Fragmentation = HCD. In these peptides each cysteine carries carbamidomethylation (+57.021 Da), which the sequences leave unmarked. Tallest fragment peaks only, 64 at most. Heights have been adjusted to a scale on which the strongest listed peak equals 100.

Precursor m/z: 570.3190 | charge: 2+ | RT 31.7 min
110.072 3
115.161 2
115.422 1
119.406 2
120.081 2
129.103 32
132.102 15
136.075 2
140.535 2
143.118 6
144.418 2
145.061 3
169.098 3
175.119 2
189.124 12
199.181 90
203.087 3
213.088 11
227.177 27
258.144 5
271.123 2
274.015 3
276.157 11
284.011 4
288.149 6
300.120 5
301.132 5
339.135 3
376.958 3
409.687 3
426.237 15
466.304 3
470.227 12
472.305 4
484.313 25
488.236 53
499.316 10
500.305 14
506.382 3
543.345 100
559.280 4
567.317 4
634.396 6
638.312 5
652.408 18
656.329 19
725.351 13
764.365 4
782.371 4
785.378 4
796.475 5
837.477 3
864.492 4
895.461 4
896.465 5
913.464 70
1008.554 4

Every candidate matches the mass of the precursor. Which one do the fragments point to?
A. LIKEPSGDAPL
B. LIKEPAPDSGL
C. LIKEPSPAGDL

LIKEPAPDSGL (B). Counting the matched b and y ions gives 8 for A, 13 for B and 8 for C.

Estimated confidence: confident
Assigned peaks: 132.10 y1, 189.12 y2, 276.16 y3, 488.24 y5, 559.28 y6, 656.33 y7, 785.38 y8, 913.46 y9, 227.18 b2, 484.31 b4, 652.41 b6, 864.49 b8, 1008.55 b10, 258.14 y3-H2O, 470.23 y5-H2O, 638.31 y7-H2O, 895.46 y9-H2O, 466.30 b4-H2O, 634.40 b6-H2O, 199.18 a2, 145.06 SG internal, 169.10 PA internal, 213.09 PD internal, 300.12 PDS internal, 426.24 KEPA internal, 896.47 y9-H2O+i